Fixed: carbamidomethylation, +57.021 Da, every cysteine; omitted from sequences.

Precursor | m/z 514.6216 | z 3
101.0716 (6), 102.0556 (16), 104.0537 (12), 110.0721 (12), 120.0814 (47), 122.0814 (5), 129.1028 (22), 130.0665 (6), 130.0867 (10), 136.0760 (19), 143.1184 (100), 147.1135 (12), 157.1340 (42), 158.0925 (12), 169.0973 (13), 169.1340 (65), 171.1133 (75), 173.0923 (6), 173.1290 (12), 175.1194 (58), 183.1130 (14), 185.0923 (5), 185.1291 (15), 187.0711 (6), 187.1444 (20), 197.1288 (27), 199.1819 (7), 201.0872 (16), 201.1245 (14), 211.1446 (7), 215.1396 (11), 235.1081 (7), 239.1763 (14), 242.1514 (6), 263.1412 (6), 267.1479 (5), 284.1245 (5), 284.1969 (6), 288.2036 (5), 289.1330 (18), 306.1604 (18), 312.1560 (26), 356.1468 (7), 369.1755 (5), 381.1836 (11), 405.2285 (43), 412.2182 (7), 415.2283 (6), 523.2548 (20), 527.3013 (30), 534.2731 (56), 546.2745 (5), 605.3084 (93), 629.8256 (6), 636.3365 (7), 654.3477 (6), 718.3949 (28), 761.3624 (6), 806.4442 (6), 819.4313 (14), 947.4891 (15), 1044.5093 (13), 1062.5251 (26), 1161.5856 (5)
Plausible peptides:
1) AVLPVDGATLAEVMR (prob. 99%)
Calculated monoisotopic mass: 1540.8283 Da
Precursor mass error: +9.5 ppm
Source protein: Clustered mitochondria protein homolog (CLUH, O75153)
Precursor neutral mass: 1540.843 Da
Stretches of unproven order: A1-V2, G7-A8
What each peak is: y1 (175.1194), y2 (306.1604), y3 (405.2285), y4 (534.2731), y5 (605.3084), y6 (718.3949), y7 (819.4313), y9 (947.4891), y10 (1062.5251), y11 (1161.5856), y12^2 (629.8256), b2 (171.1133), b3 (284.1969), y1-NH3 (158.0925), y2-NH3 (289.1330), y10-H2O (1044.5093), y10-NH3^2 (523.2548), b9-H2O (806.4442), a2 (143.1184), int. LA-CO (157.1340), int. PV-CO (169.1340), int. AT (173.0923), int. LA (185.1291), int. TL-CO (187.1444), int. PV (197.1288), int. AE (201.0872), int. LP (211.1446), int. TL (215.1396), int. PVD (312.1560), int. PVDG (369.1755), imm E (102.0556), imm M (104.0537)

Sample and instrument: The sample under study is from Homo sapiens. Fragmentation technique: HCD.